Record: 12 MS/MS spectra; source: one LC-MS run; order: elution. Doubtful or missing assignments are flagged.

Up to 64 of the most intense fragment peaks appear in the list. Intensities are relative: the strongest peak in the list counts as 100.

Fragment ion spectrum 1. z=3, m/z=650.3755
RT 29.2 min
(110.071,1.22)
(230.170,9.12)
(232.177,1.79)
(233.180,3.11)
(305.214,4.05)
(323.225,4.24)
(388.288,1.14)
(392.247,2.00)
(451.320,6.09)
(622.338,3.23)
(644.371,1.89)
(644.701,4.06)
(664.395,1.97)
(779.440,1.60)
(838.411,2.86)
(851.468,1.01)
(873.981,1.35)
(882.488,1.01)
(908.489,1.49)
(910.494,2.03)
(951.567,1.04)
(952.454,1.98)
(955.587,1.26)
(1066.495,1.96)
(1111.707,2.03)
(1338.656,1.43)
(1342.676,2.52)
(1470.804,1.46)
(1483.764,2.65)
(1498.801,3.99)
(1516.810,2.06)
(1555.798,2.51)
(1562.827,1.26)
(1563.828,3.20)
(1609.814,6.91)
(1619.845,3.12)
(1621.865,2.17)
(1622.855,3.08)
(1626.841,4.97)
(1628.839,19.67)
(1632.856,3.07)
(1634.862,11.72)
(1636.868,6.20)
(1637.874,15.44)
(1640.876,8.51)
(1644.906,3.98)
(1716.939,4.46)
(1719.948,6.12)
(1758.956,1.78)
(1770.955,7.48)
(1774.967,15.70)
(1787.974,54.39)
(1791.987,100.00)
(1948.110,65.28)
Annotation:
| m/z | ion |
|---|---|
| 451.32 | y1 |
| 1111.71 | y4 |
| 664.40 | y6++ |
| 779.44 | y8++ |
| 392.25 | b1 |
| 622.34 | b3 |
| 838.41 | b5 |
| 952.45 | b6 |
| 1066.50 | b7 |
| 1498.80 | b8 |
| 1470.80 | a8 |
| 644.37 | p-H2O+++ |
| 644.70 | p-NH3+++ |
| 305.21 | tag ion |
Candidate: (+304.21)-STESENNK(+304.21)K(+304.21) (prob. 85%); alternatively something else (prob. 15%)

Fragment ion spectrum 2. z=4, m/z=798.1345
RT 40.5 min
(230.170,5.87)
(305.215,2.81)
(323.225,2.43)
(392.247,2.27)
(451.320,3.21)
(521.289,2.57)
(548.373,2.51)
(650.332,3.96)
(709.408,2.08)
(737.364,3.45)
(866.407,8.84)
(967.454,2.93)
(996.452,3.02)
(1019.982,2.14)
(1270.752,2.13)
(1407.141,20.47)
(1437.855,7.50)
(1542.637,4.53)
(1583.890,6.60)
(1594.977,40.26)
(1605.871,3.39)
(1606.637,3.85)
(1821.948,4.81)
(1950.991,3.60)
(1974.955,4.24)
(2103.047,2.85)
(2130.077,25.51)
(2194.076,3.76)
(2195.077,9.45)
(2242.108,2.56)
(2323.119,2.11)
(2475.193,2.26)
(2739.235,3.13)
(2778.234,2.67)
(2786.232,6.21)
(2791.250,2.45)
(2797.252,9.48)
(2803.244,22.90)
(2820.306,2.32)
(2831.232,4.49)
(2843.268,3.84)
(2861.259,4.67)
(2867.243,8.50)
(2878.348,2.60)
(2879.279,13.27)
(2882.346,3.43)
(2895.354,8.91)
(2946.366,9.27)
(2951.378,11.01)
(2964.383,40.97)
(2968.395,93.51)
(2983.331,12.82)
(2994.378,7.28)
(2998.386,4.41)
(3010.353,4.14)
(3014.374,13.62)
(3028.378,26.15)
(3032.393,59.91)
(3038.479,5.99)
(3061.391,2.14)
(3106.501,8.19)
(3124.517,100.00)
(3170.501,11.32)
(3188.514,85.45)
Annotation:
| m/z | ion |
|---|---|
| 451.32 | y1 |
| 709.41 | y3 |
| 1270.75 | y5 |
| 1583.89 | y8 |
| 1950.99 | y11 |
| 2195.08 | y13 |
| 392.25 | b1 |
| 521.29 | b2 |
| 650.33 | b3 |
| 737.36 | b4 |
| 866.41 | b5 |
| 1606.64 | b11 |
| 1542.64 | b11-CH4SO |
| 305.22 | tag ion |
Candidate: (+304.21)-SEESEEPM(+15.99)ETDQNAK(+304.21)EEEK(+304.21) + a sodium ion in place of a proton (+21.982 Da) (site open) (prob. 35%); alternatively something else (prob. 65%)

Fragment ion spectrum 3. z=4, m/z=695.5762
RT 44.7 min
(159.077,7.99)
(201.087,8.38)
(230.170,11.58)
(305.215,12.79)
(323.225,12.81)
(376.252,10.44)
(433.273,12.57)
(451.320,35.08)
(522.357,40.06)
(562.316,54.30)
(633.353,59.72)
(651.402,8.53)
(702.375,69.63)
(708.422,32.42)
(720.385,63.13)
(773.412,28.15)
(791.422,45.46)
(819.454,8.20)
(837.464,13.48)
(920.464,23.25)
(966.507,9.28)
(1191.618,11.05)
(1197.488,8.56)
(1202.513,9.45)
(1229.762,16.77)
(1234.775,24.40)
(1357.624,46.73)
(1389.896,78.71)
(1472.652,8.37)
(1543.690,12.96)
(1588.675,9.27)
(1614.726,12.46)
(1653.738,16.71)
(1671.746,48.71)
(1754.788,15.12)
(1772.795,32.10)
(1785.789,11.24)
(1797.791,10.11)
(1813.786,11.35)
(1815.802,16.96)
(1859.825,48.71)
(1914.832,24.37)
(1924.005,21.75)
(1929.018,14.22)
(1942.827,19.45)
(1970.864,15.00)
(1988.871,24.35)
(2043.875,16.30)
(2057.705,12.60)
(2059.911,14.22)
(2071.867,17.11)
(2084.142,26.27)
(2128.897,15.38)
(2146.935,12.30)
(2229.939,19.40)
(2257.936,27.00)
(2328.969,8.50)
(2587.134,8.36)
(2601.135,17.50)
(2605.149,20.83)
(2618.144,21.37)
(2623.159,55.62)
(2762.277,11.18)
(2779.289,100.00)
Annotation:
| m/z | ion |
|---|---|
| 451.32 | y1 |
| 522.36 | y2 |
| 651.40 | y3 |
| 708.42 | y4 |
| 837.46 | y5 |
| 966.51 | y6 |
| 1191.62 | y8 |
| 1472.65 | y11 |
| 1543.69 | y12 |
| 1614.73 | y13 |
| 1671.75 | y14 |
| 1772.80 | y15 |
| 1859.83 | y16 |
| 1988.87 | y17 |
| 2059.91 | y18 |
| 2146.94 | y19 |
| 1202.51 | y22++ |
| 376.25 | b1 |
| 433.27 | b2 |
| 562.32 | b3 |
| 633.35 | b4 |
| 720.39 | b5 |
| 791.42 | b6 |
| 920.46 | b7 |
| 1588.68 | b15 |
| 1813.79 | b17 |
| 1942.83 | b18 |
| 2071.87 | b19 |
| 2128.90 | b20 |
| 2257.94 | b21 |
| 2328.97 | b22 |
| 819.45 | y5-H2O |
| 1653.74 | y14-H2O |
| 1754.79 | y15-H2O |
| 1970.86 | y17-H2O |
| 702.38 | b5-H2O |
| 773.41 | b6-H2O |
| 1785.79 | a17 |
| 1914.83 | a18 |
| 2043.88 | a19 |
| 2229.94 | a21 |
| 2779.29 | p |
| 159.08 | internal-AS |
| 201.09 | internal-EA |
| 305.22 | tag ion |
Candidate: (+304.21)-AGEASAESTGAADGAPQEEGEAK(+304.21) plus a calcium ion in place of two protons (+37.947 Da), site not determined (prob. 90%)

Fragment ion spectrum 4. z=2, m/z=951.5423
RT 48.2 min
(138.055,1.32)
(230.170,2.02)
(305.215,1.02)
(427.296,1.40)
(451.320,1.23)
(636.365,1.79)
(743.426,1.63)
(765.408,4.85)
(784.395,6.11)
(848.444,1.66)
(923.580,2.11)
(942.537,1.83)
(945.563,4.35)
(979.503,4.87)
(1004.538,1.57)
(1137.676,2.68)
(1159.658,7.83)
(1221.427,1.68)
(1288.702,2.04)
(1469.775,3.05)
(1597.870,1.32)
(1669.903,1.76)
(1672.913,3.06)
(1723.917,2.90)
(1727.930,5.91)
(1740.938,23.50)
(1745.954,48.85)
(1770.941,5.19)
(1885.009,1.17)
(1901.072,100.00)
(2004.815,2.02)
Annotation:
| m/z | ion |
|---|---|
| 451.32 | y1 |
| 743.43 | y3 |
| 979.50 | y5 |
| 923.58 | b3 |
| 1159.66 | b5 |
| 1288.70 | b6 |
| 942.54 | p-H2O++ |
| 305.22 | tag ion |
Candidate: (+304.21)-AK(+304.21)DVDEYK(+304.21) and a sodium ion in place of a proton (+21.982 Da), position not fixed by the fragments (prob. 40%); alternatively something else (prob. 60%)

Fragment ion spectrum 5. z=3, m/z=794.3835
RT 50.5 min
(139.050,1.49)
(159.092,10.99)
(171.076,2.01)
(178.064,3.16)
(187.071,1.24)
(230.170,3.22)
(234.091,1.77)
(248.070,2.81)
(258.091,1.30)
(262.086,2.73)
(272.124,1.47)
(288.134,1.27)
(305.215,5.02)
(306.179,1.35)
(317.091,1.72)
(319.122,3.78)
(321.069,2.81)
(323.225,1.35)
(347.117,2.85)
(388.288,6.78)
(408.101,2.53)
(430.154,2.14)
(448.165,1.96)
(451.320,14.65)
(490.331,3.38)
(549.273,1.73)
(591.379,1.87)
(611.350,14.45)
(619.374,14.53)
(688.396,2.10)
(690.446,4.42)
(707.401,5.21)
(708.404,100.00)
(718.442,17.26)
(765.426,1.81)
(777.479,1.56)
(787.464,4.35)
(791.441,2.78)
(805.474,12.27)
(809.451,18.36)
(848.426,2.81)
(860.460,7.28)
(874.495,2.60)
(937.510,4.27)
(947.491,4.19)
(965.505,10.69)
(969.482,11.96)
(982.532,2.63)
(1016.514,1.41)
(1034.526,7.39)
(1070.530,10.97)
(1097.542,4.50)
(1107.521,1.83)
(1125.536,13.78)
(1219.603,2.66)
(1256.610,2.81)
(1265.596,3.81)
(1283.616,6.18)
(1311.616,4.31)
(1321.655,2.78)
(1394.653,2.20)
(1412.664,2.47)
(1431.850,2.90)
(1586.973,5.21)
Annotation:
| m/z | ion |
|---|---|
| 451.32 | y1 |
| 611.35 | y2 |
| 306.18 | y2++ |
| 708.40 | y3 |
| 809.45 | y4 |
| 969.48 | y5 |
| 1070.53 | y6 |
| 1256.61 | y7 |
| 490.33 | b2 |
| 619.37 | b3 |
| 718.44 | b4 |
| 805.47 | b5 |
| 965.51 | b6 |
| 1125.54 | b7 |
| 1311.62 | b8 |
| 1412.66 | b9 |
| 791.44 | y4-H2O |
| 787.46 | b5-H2O |
| 947.49 | b6-H2O |
| 1107.52 | b7-H2O |
| 1394.65 | b9-H2O |
| 591.38 | a3 |
| 690.45 | a4 |
| 777.48 | a5 |
| 937.51 | a6 |
| 1097.54 | a7 |
| 1283.62 | a8 |
| 187.07 | internal-GE |
| 234.09 | internal-TC(+57.02)-CO |
| 248.07 | internal-SC(+57.02) |
| 258.09 | internal-PC(+57.02) |
| 262.09 | internal-TC(+57.02) |
| 288.13 | internal-WT |
| 319.12 | internal-C(+57.02)W-CO |
| 321.07 | internal-C(+57.02)C(+57.02) |
| 347.12 | internal-C(+57.02)W |
| 408.10 | internal-SC(+57.02)C(+57.02) |
| 430.15 | internal-C(+57.02)WT-H2O |
| 448.17 | internal-C(+57.02)WT |
| 159.09 | Imm-W |
| 305.22 | tag ion |
Candidate: K(+304.21)GEVSC(+57.02)C(+57.02)WTC(+57.02)TPC(+57.02)K(+304.21) (prob. 90%); alternatively (+304.21)-KGEVSC(+57.02)C(+57.02)WTC(+57.02)TPC(+57.02)K(+304.21) (prob. 5%)
Positional isomers that this scan does not fully resolve.

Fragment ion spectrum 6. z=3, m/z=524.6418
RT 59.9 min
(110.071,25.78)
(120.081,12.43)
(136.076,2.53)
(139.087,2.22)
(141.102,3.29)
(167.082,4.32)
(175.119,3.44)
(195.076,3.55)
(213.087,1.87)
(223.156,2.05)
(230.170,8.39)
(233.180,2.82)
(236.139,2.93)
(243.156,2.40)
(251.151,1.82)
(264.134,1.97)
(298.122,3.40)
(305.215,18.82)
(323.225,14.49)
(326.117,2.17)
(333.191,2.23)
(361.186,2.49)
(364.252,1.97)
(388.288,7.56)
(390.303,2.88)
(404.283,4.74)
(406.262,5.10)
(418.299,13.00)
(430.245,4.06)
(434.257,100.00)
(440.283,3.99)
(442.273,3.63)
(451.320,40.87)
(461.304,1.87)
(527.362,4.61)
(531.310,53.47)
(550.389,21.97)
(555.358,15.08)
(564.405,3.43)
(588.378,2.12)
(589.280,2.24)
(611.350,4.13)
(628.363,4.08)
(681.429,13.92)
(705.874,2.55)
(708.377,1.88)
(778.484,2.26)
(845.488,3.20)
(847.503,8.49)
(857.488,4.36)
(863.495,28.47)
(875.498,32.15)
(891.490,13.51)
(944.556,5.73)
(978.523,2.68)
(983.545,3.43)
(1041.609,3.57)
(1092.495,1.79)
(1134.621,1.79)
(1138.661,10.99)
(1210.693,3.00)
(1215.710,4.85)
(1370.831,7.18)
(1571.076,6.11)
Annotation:
| m/z | ion |
|---|---|
| 451.32 | y1 |
| 550.39 | y2 |
| 681.43 | y3 |
| 778.48 | y4 |
| 847.50 | y5 |
| 944.56 | y6 |
| 1041.61 | y7 |
| 1138.66 | y8 |
| 434.26 | b1 |
| 531.31 | b2 |
| 628.36 | b3 |
| 891.49 | b6 |
| 406.26 | a1 |
| 863.50 | a6 |
| 139.09 | internal-PS(-18.01)-CO |
| 167.08 | internal-PS(-18.01) |
| 264.13 | internal-PPS(-18.01) |
| 298.12 | internal-S(-18.01)PM |
| 361.19 | internal-PPPS(-18.01) |
| 589.28 | internal-PPPS(-18.01)PM |
| 305.22 | tag ion |
Candidate: (+304.21)-EPPPS(-18.01)PMVK(+304.21) (prob. 90%)

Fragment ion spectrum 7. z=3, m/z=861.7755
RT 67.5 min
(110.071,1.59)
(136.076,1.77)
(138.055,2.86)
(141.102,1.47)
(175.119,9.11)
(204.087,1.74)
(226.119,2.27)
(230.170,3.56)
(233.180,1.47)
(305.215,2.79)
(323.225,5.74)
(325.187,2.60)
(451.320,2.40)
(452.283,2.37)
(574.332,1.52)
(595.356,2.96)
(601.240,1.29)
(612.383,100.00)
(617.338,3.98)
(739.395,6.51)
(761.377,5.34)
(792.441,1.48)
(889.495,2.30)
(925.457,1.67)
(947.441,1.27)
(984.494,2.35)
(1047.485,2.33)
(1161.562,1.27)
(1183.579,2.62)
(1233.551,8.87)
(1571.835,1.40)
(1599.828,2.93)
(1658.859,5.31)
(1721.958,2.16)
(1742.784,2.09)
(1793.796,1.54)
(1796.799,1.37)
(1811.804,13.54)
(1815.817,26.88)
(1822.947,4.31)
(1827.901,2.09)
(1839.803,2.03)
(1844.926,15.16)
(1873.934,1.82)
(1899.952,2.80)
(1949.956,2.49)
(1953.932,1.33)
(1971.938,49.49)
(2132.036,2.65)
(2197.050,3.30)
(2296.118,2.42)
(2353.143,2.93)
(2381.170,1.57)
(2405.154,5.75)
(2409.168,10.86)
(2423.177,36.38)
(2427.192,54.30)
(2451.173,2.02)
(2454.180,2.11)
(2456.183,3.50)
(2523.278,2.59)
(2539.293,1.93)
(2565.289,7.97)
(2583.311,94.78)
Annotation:
| m/z | ion |
|---|---|
| 175.12 | y1 |
| 612.38 | y5 |
| 984.49 | y8 |
| 1844.93 | y13 |
| 2132.04 | y16 |
| 452.28 | b1 |
| 739.40 | b4 |
| 947.44 | b6 |
| 1599.83 | b9 |
| 1971.94 | b12 |
| 2197.05 | b14 |
| 2296.12 | b15 |
| 595.36 | y5-NH3 |
| 1827.90 | y13-NH3 |
| 1953.93 | b12-H2O |
| 1571.84 | a9 |
| 2583.31 | p |
| 325.19 | internal-PQV |
| 136.08 | Imm-Y |
| 305.22 | tag ion |
Candidate: (+304.21)-FATDGEGYK(+304.21)PC(+57.02)DPQVIR with a sodium ion in place of a proton (+21.982 Da); the site is not settled (prob. 90%)

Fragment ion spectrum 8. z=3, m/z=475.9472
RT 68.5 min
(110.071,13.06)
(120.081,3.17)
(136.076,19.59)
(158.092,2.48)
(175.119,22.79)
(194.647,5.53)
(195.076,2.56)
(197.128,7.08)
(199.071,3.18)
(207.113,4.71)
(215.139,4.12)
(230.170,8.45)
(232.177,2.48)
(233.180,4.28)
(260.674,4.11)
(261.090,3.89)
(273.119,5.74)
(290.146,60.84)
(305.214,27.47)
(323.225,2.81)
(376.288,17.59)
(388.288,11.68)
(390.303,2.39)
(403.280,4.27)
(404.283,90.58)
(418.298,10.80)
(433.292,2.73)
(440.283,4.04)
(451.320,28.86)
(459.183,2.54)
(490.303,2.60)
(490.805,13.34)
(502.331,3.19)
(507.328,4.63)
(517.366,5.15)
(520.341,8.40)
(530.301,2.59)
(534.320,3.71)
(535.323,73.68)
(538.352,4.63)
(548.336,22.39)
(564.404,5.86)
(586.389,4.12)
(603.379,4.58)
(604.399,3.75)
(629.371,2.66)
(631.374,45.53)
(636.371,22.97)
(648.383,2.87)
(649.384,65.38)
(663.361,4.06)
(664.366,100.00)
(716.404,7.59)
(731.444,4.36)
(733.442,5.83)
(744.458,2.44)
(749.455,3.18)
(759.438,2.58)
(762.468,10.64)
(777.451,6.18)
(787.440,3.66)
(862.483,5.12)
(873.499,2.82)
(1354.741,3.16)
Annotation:
| m/z | ion |
|---|---|
| 451.32 | y1 |
| 520.34 | y2 |
| 260.67 | y2++ |
| 649.38 | y3 |
| 762.47 | y4 |
| 404.28 | b1 |
| 535.32 | b2 |
| 664.37 | b3 |
| 777.45 | b4 |
| 502.33 | y2-H2O |
| 631.37 | y3-H2O |
| 744.46 | y4-H2O |
| 873.50 | y5-H2O |
| 759.44 | b4-H2O |
| 376.29 | a1 |
| 507.33 | a2 |
| 636.37 | a3 |
| 749.46 | a4 |
| 199.07 | internal-ES(-18.01) |
| 261.09 | internal-ME |
| 305.21 | tag ion |
Candidate: (+304.21)-VMELES(-18.01)K(+304.21) (prob. 85%); alternatively (+304.21)-VMELE(-18.01)SK(+304.21) (prob. 5%)
Positional isomers that this scan does not fully resolve.

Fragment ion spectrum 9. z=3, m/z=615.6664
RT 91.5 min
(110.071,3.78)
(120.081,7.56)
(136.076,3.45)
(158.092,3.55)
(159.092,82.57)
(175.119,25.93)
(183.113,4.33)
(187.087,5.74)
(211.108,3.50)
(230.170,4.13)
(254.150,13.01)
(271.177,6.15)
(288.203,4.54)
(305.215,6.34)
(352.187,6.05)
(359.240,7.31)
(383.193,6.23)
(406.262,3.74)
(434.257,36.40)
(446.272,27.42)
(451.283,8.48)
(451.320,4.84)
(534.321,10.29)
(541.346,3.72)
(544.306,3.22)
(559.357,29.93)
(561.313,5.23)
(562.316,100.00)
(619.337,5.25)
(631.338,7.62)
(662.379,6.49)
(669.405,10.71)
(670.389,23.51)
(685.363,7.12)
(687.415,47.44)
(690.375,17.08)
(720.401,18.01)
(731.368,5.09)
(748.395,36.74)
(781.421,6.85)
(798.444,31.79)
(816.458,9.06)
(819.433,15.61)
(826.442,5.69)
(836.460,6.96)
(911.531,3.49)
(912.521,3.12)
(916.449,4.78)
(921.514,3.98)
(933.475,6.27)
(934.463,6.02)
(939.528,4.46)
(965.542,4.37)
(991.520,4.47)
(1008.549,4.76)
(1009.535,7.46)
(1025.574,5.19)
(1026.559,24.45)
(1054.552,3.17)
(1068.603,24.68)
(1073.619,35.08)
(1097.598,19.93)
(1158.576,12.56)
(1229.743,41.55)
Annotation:
| m/z | ion |
|---|---|
| 175.12 | y1 |
| 288.20 | y2 |
| 359.24 | y3 |
| 446.27 | y4 |
| 559.36 | y5 |
| 687.42 | y6 |
| 816.46 | y7 |
| 1026.56 | y9 |
| 1097.60 | y10 |
| 434.26 | b1 |
| 562.32 | b2 |
| 748.40 | b3 |
| 819.43 | b4 |
| 916.45 | b5 |
| 1158.58 | b7 |
| 158.09 | y1-NH3 |
| 271.18 | y2-NH3 |
| 541.35 | y5-H2O |
| 669.41 | y6-H2O |
| 670.39 | y6-NH3 |
| 798.44 | y7-H2O |
| 911.53 | y8-H2O |
| 912.52 | y8-NH3 |
| 1008.55 | y9-H2O |
| 1009.54 | y9-NH3 |
| 544.31 | b2-H2O |
| 731.37 | b3-NH3 |
| 406.26 | a1 |
| 534.32 | a2 |
| 720.40 | a3 |
| 183.11 | internal-N(-17.03)L-CO |
| 211.11 | internal-N(-17.03)L |
| 159.09 | Imm-W |
| 305.22 | tag ion |
Candidate: (+304.21)-EQWAN(-17.03)LEQLSAIR (prob. 70%); alternatively something else (prob. 30%)

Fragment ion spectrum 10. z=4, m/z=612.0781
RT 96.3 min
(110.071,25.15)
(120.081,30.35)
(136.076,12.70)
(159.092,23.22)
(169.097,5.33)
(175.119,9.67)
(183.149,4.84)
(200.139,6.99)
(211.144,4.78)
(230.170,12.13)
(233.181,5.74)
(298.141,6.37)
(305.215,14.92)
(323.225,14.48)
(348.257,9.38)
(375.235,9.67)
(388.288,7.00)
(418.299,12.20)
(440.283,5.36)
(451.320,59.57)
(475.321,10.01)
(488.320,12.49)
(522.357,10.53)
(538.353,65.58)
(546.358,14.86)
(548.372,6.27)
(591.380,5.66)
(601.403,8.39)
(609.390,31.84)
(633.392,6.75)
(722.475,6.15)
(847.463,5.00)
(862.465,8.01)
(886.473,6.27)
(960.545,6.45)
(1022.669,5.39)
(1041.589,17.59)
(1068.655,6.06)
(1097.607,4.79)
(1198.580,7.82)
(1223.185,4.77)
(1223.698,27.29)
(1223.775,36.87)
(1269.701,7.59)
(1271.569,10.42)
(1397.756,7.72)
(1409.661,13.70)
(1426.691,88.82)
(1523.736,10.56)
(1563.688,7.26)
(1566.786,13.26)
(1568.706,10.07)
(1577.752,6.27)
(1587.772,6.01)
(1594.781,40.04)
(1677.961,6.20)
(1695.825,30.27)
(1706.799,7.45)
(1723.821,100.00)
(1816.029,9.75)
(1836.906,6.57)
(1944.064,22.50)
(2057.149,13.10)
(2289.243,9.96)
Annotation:
| m/z | ion |
|---|---|
| 451.32 | y1 |
| 538.35 | y2 |
| 609.39 | y3 |
| 722.48 | y4 |
| 1269.70 | y9 |
| 1397.76 | y10 |
| 418.30 | b1 |
| 475.32 | b2 |
| 546.36 | b3 |
| 633.39 | b4 |
| 862.47 | b6 |
| 1426.69 | b10 |
| 1523.74 | b11 |
| 1594.78 | b12 |
| 1723.82 | b13 |
| 1836.91 | b14 |
| 591.38 | y3-H2O |
| 1409.66 | b10-NH3 |
| 1577.75 | b12-NH3 |
| 1706.80 | b13-NH3 |
| 1566.79 | a12 |
| 1695.83 | a13 |
| 169.10 | internal-PA |
| 298.14 | internal-PAE |
| 159.09 | Imm-W |
| 305.22 | tag ion |
Candidate: (+304.21)-LGASNDWQLDPAELASK(+304.21) with a sodium ion in place of a proton (+21.982 Da) (unlocalised) (prob. 90%)

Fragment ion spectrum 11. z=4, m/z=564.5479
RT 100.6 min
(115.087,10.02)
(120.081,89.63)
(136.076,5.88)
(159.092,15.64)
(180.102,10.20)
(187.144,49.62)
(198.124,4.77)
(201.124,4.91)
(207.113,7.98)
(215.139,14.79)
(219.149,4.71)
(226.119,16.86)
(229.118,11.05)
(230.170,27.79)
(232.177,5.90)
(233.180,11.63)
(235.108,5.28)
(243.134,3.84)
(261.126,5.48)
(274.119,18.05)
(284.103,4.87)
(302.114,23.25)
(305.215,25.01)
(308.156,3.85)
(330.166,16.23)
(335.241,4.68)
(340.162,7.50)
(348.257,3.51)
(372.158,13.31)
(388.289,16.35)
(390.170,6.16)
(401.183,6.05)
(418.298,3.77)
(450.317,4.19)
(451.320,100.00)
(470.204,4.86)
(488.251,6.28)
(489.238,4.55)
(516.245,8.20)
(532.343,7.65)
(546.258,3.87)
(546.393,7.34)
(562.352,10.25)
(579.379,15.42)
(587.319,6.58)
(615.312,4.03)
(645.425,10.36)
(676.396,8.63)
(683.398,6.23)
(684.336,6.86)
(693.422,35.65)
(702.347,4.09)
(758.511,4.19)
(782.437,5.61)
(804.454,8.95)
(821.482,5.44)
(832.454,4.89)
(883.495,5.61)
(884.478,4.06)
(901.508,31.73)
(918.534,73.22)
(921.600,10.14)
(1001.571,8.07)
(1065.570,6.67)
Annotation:
| m/z | ion |
|---|---|
| 451.32 | y1 |
| 579.38 | y2 |
| 693.42 | y3 |
| 821.48 | y4 |
| 918.53 | y5 |
| 1065.57 | y6 |
| 215.14 | b2 |
| 330.17 | b3 |
| 516.25 | b4 |
| 615.31 | b5 |
| 702.35 | b6 |
| 562.35 | y2-NH3 |
| 676.40 | y3-NH3 |
| 804.45 | y4-NH3 |
| 901.51 | y5-NH3 |
| 1001.57 | y6-CH4SO |
| 684.34 | b6-H2O |
| 187.14 | a2 |
| 488.25 | a4 |
| 587.32 | a5 |
| 198.12 | internal-PQ-CO |
| 201.12 | internal-ID-CO |
| 207.11 | internal-SF-CO |
| 226.12 | internal-PQ |
| 229.12 | internal-ID |
| 235.11 | internal-SF |
| 243.13 | internal-EI |
| 261.13 | internal-IM(+15.99) |
| 274.12 | internal-DW-CO |
| 302.11 | internal-DW |
| 340.16 | internal-PQN |
| 372.16 | internal-EIM(+15.99)-H2O |
| 390.17 | internal-EIM(+15.99) |
| 401.18 | internal-DWV |
| 489.24 | internal-VEIM(+15.99) |
| 120.08 | Imm-F |
| 159.09 | Imm-W |
| 305.22 | tag ion |
Candidate: TIDWVSFVEIM(+15.99)PQNQK(+304.21) (prob. 99%)

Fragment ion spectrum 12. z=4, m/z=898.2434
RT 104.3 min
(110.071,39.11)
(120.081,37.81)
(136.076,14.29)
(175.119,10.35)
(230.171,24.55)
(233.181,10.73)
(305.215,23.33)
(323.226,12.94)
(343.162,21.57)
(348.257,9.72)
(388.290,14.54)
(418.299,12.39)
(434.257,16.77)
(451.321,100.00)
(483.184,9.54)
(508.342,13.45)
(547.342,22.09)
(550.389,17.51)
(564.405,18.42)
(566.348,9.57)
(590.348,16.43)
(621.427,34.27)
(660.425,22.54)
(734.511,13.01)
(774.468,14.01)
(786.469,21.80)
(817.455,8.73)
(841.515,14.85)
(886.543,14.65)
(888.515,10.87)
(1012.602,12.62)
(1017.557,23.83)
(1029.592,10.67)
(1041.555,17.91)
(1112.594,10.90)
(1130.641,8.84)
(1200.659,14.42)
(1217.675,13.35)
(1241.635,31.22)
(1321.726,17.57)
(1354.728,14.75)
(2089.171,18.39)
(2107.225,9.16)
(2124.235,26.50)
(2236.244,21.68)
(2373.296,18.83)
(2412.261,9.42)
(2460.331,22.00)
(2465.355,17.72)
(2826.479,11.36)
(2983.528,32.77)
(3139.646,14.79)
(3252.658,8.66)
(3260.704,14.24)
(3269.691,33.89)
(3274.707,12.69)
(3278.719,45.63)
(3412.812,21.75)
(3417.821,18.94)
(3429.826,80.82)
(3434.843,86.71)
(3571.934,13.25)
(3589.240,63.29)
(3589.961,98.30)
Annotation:
| m/z | ion |
|---|---|
| 451.32 | y1 |
| 566.35 | y2 |
| 2089.17 | y12 |
| 2236.24 | y13 |
| 2373.30 | y14 |
| 2460.33 | y15 |
| 434.26 | b1 |
| 547.34 | b2 |
| 660.43 | b3 |
| 774.47 | b4 |
| 888.52 | b5 |
| 1017.56 | b6 |
| 1130.64 | b7 |
| 1217.68 | b8 |
| 1354.73 | b9 |
| 2826.48 | b18 |
| 3139.65 | b21 |
| 3589.96 | p |
| 110.07 | Imm-H |
| 120.08 | Imm-F |
| 305.22 | tag ion |
Candidate: (+304.21)-ELINNELSHFLEEIK(+304.21)EQEVVDK(+304.21) and a sodium ion in place of a proton (+21.982 Da), position not fixed by the fragments (prob. 90%)

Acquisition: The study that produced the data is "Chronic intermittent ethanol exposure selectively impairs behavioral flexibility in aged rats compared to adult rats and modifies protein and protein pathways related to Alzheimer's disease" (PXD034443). Sampled organism(s): Rattus norvegicus. The sample: material: hippocampus; time: young adult (8 weeks old at start); tmt mix: ethanol gavage and water gavage rats; fraction: 2. The proteins were cleaved with trypsin. The mass spectrometer was Q Exactive HF.